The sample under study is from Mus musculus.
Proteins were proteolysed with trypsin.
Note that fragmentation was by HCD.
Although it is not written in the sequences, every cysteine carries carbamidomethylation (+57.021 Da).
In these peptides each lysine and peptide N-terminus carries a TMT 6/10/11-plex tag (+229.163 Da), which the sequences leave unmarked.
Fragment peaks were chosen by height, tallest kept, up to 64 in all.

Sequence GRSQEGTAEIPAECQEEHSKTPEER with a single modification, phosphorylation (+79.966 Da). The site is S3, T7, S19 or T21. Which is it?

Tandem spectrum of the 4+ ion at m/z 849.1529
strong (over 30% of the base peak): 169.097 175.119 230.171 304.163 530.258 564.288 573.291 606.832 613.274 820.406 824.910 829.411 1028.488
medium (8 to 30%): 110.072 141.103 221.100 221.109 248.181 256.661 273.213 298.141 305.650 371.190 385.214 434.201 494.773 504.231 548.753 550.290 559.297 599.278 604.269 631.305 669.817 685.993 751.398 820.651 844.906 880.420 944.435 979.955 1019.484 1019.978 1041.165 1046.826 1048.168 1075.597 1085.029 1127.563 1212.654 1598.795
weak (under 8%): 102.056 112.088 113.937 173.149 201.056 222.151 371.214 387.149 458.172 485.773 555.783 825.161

The modification is on S3: GRS[Phospho]QEGTAEIPAECQEEHSKTPEER. Ion evidence (b3^2+ at 305.650 and b5^2+ at 434.201) fits S3, not T7. y8^2+ at 606.832, b9^2+ at 613.274 and y15^2+ at 1028.488 can be explained by S3 but not by S19. Compatible with y8^2+ at 606.832, b9^2+ at 613.274 and y15^2+ at 1028.488: S3. Not compatible: T21.

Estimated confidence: near certain, 99%
Fragment matches: y15^2+ (1028.488), b9-H3PO4^2+ (564.288), y1 (175.119), y2 (304.163), y8^2+ (606.832), cleaved tag (230.171), b9^2+ (613.274), y4 (530.258), internal PA (169.097), y14^2+ (979.955), internal PA-CO (141.103), b9-H3PO4 (1127.563), y15-NH3^2+ (1019.978), b5^2+ (434.201), b3^2+ (305.650), immonium H (110.072), y15^3+ (685.993), b7-H2O^2+ (504.231), internal PAE (298.141), y13^2+ (944.435), b10^2+ (669.817), y8 (1212.654), y7 (1075.597), b3-H3PO4^2+ (256.661), b8^2+ (548.753), y5 (631.305), y11 (1598.795), y16^2+ (1085.029), b5-H3PO4^2+ (385.214), y15-H2O^2+ (1019.484), b9-H2O^2+ (604.269), immonium R-NH3 (112.088), internal PAEC (458.172), b2^2+ (222.151), immonium E (102.056), internal QEE (387.149)